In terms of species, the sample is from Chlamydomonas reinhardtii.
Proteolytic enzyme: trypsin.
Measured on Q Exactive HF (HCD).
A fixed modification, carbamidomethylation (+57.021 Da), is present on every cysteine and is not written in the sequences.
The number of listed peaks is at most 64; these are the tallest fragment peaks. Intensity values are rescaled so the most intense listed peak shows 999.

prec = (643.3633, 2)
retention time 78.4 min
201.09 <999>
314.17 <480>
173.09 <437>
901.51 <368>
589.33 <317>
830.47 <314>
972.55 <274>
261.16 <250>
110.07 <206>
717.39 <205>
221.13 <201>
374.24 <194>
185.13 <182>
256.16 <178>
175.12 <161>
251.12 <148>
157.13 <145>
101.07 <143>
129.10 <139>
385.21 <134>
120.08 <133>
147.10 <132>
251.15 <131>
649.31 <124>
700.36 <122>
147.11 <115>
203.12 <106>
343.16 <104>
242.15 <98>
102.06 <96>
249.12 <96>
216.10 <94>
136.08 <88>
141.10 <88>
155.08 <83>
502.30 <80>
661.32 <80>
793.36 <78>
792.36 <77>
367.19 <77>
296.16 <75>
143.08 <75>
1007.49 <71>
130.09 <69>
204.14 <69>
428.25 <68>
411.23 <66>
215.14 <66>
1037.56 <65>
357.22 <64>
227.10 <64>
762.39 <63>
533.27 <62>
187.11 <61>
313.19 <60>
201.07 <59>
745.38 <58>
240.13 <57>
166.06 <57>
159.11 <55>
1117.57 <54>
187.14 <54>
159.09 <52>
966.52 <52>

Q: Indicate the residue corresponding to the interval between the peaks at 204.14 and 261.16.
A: Observed 57.02, residue mass 57.02, matched to glycine (G).

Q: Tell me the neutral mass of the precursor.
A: The expression (m/z − 1.00728) × 2 evaluates to 1284.712 Da.

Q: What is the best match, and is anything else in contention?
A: AELAALQSQLGGK
Probability correct: 99%

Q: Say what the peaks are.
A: 101.07 [immonium Q] | 102.06 [immonium E] | 129.10 [y1-H2O] | 130.09 [y1-NH3] | 143.08 [internal AA] | 147.11 [y1] | 157.13 [internal LA-CO] | 173.09 [a2] | 185.13 [internal LA] | 187.11 [y2-NH3] | 201.09 [b2] | 204.14 [y2] | 216.10 [internal QS] | 242.15 [internal LQ] | 256.16 [internal LAA] | 261.16 [y3] | 296.16 [b3-H2O] | 313.19 [internal ALQ] | 314.17 [b3] | 357.22 [y4-NH3] | 367.19 [b4-H2O] | 374.24 [y4] | 385.21 [b4] | 502.30 [y5] | 589.33 [y6] | 700.36 [y7-NH3] | 717.39 [y7] | 830.47 [y8] | 901.51 [y9] | 972.55 [y10]

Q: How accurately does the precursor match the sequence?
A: Compared with the calculated m/z (643.3592), the error amounts to +6.4 ppm.

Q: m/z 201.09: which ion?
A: m/z 201.09 is due to b2, that is, the first 2 residues (AE), charge 1+.

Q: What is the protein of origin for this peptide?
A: Uncharacterized protein (CHLRE_03g161550v5, A8IFZ1), residues 661 to 673.